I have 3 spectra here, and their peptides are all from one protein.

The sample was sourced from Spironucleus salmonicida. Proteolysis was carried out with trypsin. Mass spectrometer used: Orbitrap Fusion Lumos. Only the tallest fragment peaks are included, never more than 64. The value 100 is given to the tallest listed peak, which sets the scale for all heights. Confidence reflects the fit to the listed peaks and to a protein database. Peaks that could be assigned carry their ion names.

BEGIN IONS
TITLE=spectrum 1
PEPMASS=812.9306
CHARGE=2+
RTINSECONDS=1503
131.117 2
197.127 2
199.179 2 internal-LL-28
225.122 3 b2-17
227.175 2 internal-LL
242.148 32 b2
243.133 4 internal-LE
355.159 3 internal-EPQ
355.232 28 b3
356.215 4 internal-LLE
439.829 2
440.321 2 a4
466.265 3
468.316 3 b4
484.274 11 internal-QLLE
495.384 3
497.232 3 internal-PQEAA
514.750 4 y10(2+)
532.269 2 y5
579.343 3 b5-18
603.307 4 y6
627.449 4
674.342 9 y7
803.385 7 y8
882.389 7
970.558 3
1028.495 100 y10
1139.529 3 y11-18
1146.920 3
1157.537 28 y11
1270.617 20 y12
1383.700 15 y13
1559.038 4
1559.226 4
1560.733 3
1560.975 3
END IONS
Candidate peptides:
1. IQLLEPQEAANAAEK (0.99)

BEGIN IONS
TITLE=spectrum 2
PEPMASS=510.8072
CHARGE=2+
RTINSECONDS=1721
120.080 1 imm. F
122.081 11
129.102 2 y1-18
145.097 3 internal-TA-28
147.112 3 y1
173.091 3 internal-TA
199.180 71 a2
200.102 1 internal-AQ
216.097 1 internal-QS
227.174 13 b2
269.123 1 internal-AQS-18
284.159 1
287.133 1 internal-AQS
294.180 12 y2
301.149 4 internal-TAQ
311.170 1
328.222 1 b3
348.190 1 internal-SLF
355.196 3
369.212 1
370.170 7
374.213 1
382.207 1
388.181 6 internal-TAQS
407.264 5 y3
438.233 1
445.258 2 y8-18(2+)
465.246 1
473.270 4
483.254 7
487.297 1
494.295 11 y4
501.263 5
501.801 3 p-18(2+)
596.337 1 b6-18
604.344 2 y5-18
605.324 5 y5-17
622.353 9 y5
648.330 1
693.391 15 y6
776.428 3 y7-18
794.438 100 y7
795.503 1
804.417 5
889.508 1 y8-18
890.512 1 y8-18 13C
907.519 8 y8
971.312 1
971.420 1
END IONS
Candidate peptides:
1. LITAQSLFK (0.99)

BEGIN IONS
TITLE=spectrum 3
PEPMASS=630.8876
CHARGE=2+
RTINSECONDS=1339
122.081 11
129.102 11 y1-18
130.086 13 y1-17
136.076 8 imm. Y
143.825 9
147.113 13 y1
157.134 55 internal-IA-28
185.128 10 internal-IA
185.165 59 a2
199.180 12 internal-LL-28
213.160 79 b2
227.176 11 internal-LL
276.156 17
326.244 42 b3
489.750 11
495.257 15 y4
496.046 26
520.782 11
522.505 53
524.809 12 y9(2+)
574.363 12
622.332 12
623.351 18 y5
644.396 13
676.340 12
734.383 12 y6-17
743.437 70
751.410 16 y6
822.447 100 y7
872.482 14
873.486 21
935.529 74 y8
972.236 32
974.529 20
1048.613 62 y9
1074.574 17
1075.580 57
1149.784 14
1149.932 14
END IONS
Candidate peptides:
1. VLLIAQKYNAK (0.99)

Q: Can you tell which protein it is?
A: PCI domain-containing protein (SS50377_13534, V6LPB3).

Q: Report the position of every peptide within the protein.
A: LITAQSLFK (67-75), IQLLEPQEAANAAEK (127-141), VLLIAQKYNAK (175-185).

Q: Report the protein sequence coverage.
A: 35 of 416 residues, which is 8%.